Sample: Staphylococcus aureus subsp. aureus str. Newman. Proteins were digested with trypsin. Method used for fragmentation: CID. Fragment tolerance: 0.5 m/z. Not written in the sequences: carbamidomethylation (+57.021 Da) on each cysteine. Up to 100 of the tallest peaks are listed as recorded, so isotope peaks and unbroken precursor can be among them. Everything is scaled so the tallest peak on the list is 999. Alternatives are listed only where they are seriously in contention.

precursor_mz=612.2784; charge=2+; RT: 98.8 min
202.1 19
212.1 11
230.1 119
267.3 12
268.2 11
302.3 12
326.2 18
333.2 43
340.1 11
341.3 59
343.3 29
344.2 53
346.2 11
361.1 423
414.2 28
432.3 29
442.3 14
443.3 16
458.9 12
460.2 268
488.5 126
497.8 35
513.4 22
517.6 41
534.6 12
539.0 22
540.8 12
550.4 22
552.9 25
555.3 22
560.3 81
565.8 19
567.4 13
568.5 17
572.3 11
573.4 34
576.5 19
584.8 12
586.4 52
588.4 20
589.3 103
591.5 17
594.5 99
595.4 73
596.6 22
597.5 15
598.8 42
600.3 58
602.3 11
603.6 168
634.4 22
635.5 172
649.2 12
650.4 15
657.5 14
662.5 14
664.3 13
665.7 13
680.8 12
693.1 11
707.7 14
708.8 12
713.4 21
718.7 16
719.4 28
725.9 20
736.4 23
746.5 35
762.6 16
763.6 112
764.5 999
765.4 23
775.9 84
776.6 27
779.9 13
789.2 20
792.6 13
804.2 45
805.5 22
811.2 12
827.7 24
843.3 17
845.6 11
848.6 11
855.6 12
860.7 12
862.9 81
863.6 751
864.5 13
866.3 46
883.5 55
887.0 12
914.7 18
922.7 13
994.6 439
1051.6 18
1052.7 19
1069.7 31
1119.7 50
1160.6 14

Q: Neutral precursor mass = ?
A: (m/z − 1.00728) × 2 = 1222.542 Da.

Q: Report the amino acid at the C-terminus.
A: Lysine, K.

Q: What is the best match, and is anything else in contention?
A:
  NDMVEFFGEK(+8.01) - 0.99

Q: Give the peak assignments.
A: b2 at 230.1, a3 at 333.2, y3 at 341.3, b3-H2O at 343.3, b3-NH3 at 344.2, b3 at 361.1, b4 at 460.2, y4 at 488.5, b5 at 589.3, p-H2O++ at 603.6, y5 at 635.5, b6-NH3 at 719.4, b6 at 736.4, y6-H2O at 746.5, y6 at 764.5, y6 isotope at 765.4, y7 at 863.6, y7 isotope at 864.5, b7 at 883.5, y8 at 994.6

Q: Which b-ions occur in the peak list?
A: b2, b3, b4, b5, b6 and b7.

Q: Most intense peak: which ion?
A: m/z 764.5 corresponds to y6, i.e. the last 6 residues (EFFGEK), charge 1+.

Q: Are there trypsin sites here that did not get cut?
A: No.

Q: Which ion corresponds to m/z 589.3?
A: The signal at m/z 589.3 is annotated b5: the first 5 residues (NDMVE), charge 1+.